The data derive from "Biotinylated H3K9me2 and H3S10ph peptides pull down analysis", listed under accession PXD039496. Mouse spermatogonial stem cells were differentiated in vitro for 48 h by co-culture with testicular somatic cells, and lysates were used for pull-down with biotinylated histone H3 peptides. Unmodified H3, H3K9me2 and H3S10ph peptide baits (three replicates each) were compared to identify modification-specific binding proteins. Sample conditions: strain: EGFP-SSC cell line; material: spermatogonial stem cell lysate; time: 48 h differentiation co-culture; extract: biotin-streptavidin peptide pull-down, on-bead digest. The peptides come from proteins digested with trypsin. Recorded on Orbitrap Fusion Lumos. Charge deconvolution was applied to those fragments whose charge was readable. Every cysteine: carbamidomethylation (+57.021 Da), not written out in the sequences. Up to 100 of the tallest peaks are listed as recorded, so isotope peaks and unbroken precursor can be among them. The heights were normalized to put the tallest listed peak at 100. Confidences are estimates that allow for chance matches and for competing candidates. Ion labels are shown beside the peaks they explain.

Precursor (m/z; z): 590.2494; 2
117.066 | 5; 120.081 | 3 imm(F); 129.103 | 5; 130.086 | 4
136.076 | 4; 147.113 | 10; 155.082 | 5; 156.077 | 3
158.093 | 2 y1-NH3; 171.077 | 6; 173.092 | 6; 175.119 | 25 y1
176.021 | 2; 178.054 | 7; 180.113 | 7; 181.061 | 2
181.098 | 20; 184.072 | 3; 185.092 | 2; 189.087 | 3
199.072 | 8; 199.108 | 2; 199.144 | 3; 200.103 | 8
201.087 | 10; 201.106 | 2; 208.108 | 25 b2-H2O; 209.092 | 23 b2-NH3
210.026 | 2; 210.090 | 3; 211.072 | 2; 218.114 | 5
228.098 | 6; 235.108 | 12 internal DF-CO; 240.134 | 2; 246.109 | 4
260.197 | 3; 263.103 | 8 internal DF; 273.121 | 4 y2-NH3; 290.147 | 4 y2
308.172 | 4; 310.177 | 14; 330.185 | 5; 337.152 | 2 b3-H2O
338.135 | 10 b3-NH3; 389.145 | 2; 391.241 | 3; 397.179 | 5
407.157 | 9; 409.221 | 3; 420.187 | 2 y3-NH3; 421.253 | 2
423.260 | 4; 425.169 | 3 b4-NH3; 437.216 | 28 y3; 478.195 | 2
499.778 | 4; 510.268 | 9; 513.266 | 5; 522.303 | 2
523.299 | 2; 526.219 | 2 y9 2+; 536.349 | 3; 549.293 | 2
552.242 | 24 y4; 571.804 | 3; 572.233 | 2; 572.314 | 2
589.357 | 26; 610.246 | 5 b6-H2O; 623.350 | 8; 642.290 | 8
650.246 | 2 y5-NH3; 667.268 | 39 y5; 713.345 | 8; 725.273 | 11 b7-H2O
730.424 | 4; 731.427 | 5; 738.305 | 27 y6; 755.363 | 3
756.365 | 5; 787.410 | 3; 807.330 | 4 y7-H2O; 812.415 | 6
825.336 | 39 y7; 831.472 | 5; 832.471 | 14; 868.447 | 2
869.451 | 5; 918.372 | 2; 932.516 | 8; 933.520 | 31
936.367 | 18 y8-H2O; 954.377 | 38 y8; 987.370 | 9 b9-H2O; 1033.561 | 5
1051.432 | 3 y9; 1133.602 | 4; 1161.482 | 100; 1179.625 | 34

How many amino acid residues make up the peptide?
It has 10 residues.

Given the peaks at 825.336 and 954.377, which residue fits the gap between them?
Observed difference: 129.041. Matching residue: glutamate (E). Residue mass: 129.043.

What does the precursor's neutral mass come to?
From (m/z − 1.00728) × 2 we get 1178.484 Da.

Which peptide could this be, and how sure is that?
QPESADDFDR, 0.99

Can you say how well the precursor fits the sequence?
The error is +0.2 ppm relative to the theoretical m/z of 590.2493.